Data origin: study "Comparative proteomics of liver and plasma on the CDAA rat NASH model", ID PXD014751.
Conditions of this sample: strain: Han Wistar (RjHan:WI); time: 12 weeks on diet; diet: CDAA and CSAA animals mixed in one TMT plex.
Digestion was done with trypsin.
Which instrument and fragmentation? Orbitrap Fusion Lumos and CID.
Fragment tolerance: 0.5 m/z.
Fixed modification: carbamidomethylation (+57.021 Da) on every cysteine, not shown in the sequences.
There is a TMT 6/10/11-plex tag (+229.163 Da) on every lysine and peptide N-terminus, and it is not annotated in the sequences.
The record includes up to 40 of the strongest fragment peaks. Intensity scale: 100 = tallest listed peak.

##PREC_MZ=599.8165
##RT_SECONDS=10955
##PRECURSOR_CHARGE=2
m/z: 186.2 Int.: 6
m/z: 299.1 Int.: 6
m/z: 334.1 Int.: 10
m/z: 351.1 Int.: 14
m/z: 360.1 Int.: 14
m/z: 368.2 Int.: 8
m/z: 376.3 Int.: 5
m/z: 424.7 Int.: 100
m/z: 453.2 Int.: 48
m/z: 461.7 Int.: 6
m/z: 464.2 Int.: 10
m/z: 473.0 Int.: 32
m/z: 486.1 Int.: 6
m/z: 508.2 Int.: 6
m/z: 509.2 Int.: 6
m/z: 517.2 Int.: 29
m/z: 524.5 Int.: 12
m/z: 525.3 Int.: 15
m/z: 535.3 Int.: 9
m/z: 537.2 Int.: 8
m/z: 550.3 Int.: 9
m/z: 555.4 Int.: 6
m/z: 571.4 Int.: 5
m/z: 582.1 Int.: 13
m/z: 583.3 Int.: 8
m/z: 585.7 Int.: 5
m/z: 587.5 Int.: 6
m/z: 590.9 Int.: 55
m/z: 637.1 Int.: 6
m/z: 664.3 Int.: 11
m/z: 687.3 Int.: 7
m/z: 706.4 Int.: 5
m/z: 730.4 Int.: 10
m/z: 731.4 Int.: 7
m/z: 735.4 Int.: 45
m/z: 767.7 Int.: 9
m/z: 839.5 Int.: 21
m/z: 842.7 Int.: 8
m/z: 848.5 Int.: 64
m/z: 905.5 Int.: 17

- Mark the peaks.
  y3 = 351.1 | y4 = 464.2 | b5 = 735.4 | b6 = 848.5 | b7 = 905.5 | y3-NH3 = 334.1 | b3-H2O = 517.2 | b3 or y5 = 535.3 | y6 or b4 = 664.3 | precursor-H2O(2+) = 590.9

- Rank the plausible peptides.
  AAYEALGQF (almost certain, 99%)

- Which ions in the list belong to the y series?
  y3 and y4.

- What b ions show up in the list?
  b5, b6 and b7.

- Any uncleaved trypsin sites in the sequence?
  No missed sites.